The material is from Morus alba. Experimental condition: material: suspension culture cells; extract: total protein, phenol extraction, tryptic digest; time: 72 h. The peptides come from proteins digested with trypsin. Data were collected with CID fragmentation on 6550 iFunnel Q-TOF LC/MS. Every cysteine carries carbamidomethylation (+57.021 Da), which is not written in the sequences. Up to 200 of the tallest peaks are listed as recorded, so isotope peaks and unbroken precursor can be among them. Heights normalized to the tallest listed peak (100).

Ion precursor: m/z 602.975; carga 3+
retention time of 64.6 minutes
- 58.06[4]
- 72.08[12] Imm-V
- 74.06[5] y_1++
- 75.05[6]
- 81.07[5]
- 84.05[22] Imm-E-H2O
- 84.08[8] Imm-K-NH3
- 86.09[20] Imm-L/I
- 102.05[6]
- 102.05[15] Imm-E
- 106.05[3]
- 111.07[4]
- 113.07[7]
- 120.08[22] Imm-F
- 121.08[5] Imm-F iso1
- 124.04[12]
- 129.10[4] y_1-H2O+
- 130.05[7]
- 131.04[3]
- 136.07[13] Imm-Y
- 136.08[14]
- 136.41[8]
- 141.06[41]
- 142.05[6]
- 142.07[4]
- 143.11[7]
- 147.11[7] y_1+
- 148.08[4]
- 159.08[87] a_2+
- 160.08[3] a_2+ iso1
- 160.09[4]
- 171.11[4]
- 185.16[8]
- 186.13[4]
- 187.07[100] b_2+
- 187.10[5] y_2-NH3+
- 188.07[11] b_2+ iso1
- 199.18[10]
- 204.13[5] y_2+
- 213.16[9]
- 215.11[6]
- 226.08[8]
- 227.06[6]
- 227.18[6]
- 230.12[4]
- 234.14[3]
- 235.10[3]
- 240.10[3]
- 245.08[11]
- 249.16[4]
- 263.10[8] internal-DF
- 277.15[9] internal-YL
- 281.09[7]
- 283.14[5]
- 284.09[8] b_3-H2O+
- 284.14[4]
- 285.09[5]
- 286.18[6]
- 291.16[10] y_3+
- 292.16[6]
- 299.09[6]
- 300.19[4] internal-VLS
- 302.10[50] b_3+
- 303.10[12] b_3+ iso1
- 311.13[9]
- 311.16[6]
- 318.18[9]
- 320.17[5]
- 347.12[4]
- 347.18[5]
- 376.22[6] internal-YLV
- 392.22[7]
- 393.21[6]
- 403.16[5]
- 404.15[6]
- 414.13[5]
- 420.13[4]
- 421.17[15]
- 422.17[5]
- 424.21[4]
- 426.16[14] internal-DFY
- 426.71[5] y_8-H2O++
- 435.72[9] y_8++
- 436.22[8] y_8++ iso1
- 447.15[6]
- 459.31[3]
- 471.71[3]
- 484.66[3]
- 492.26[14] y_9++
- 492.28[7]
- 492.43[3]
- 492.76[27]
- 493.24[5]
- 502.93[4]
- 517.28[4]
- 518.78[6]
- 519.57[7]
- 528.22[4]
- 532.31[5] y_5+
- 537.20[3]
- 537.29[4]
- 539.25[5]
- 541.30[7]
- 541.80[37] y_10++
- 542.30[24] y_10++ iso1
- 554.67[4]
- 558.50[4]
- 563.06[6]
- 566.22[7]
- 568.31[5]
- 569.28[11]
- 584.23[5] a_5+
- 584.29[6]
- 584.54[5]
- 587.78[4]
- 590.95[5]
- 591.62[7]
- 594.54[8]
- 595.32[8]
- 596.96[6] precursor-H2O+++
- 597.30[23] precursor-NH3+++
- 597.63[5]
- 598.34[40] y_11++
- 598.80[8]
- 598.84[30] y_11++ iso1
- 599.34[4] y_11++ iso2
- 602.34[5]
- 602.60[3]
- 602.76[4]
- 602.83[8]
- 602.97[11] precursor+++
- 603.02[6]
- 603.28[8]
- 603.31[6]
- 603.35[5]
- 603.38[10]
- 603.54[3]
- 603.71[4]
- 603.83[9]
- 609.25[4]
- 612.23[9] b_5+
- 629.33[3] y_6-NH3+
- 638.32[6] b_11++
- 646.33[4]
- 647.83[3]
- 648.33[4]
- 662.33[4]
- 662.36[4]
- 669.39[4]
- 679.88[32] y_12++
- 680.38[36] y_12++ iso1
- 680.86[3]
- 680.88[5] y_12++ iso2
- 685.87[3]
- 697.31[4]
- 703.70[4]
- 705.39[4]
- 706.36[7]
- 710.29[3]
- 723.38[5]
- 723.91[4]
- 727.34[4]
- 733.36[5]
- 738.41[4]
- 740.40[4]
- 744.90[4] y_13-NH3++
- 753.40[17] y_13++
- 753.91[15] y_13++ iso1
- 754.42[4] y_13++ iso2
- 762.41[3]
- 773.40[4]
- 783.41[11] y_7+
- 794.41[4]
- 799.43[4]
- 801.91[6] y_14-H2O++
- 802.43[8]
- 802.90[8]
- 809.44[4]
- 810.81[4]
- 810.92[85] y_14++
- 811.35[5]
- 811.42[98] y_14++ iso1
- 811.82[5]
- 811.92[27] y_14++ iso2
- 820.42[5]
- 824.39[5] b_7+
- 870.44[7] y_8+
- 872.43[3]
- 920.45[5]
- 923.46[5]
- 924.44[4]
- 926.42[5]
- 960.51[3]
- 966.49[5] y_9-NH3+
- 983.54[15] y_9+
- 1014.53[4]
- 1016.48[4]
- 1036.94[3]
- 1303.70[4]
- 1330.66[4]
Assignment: GEDFYLVLSHNQLSGK, 0.99
Mods: none; Explained intensity: 57%; Bonds covered: 12 of 15; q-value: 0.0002; Neutral mass: 1805.903 Da